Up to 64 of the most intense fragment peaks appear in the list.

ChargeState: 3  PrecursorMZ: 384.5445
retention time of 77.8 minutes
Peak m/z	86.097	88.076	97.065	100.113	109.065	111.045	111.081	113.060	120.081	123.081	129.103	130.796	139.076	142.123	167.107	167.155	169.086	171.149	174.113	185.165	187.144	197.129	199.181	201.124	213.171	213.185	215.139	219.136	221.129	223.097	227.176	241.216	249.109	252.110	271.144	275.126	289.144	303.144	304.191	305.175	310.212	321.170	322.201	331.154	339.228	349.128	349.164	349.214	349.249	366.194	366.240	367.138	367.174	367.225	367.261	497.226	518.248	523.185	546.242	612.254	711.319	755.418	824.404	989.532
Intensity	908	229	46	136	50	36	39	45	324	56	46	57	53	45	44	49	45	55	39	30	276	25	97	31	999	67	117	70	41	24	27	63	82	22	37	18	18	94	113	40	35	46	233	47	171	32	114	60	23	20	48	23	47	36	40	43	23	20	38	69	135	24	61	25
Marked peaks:
| m/z | ion |
|---|---|
| 303.144 | y2 |
| 497.226 | y4 |
| 612.254 | y5 |
| 711.319 | y6 |
| 824.404 | y7 |
| 215.139 | b2 |
| 197.129 | b2-18 |
| 310.212 | b3-18 |
| 187.144 | a2 |
| 86.097 | imm. L/I |
| 120.081 | imm. F |
Peptide: ITLIVDGHHF (99%)
Elemental formula: C54H82N14O14
Monoisotopic mass: 1150.6135 Da
Precursor mass error: -1.6 ppm
Matched intensity: 35%
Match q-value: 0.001
From protein: Zinc finger protein 131 (ZNF131, P52739)
Measured neutral mass: 1150.612 Da

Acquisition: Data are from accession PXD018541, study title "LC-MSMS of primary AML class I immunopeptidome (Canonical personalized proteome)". The sample was taken from Homo sapiens. The study sought tumor-specific antigens for an anti-leukemia vaccine by deep profiling of MHC class I-presented peptides from primary acute myeloid leukemia samples of 19 patients. Immunopeptidomes were searched against personalized canonical proteomes derived from each patient's RNA sequencing. One patient sample was expanded as a xenograft tumor in immunodeficient mice. Sample conditions: material: leukemic blasts; clinical group: acute myeloid leukemia; extract: MHC class I peptides. The experiment did not involve protease digestion of the sample. Instrument of acquisition: Q Exactive HF.